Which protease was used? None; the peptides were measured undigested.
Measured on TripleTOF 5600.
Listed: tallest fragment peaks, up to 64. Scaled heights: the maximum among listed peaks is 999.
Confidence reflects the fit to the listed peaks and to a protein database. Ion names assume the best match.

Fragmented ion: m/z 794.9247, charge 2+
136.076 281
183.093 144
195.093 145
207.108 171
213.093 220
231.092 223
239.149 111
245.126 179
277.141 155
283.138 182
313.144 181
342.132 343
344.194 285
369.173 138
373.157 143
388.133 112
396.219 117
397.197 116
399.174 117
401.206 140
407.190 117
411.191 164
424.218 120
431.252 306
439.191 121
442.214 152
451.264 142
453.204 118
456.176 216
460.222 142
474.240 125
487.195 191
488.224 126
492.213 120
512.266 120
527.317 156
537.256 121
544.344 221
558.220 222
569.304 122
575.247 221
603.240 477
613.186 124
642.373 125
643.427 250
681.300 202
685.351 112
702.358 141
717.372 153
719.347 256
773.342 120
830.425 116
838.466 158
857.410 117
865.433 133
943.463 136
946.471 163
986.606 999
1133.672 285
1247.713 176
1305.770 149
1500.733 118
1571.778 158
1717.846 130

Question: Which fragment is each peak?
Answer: 431.25 [y4] | 544.34 [y5] | 643.43 [y6] | 986.61 [y9] | 1133.67 [y10] | 1247.71 [y11] | 213.09 [b2] | 342.13 [b3] | 456.18 [b4] | 603.24 [b5] | 527.32 [y5-NH3] | 575.25 [a5] | 344.19 [internal PFV]

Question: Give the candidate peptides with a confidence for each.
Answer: DPENFPFVVLGNKI
Confidence: very high, 99%
Alternative assignments: none in contention

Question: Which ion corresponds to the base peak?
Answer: Ion: y9. m/z: 986.606. Corresponds to the last 9 residues (PFVVLGNKI), charge 1+.